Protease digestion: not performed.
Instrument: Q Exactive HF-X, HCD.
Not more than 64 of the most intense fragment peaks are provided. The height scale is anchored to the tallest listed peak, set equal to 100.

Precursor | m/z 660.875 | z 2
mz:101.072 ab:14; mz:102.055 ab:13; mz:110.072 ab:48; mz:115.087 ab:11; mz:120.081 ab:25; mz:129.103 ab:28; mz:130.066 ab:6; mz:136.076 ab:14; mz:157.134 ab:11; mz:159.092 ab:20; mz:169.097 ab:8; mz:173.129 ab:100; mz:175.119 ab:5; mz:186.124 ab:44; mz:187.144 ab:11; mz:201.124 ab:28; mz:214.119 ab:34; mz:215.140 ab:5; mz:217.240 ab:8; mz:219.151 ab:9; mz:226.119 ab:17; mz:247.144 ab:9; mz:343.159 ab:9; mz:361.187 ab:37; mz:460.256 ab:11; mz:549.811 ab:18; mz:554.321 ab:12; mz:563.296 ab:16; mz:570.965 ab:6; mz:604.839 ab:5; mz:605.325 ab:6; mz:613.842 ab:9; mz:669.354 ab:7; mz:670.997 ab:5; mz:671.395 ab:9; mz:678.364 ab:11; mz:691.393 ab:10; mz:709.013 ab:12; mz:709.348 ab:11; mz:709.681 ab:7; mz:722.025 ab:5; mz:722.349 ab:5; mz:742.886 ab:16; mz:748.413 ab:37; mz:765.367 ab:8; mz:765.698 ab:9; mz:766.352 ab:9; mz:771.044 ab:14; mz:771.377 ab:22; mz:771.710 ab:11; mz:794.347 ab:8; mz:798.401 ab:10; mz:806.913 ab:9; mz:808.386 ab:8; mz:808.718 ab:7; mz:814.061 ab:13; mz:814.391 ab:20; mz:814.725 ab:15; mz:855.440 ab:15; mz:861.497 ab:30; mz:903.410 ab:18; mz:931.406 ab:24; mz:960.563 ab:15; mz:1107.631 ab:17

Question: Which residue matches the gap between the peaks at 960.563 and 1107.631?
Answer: Observed 147.068, residue mass 147.068, matched to phenylalanine (F).

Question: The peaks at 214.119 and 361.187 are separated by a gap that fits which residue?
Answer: For a gap of 147.068, the match is phenylalanine (F), with residue mass 147.068.

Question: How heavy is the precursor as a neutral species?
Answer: Multiplying (m/z − 1.00728) by 2 gives a neutral mass of 1319.735 Da.

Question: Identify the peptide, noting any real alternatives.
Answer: NVFVIGKGARPY [99%]

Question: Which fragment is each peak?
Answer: 563.30 -> y5+, 691.39 -> y6+ +K, 748.41 -> y7+ +G, 861.50 -> y8+ +I, 960.56 -> y9+ +V, 1107.63 -> y10+ +F, 554.32 -> y10++, 214.12 -> b2+ +NV, 361.19 -> b3+ +F, 460.26 -> b4+ +V, 186.12 -> a2+, 120.08 -> Imm-F, 136.08 -> Imm-Y

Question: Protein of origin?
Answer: 40S ribosomal protein S4 (HERILL_LOCUS3887, A0A7R8UH42), residues 224 to 235.

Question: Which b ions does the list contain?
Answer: b2, b3 and b4.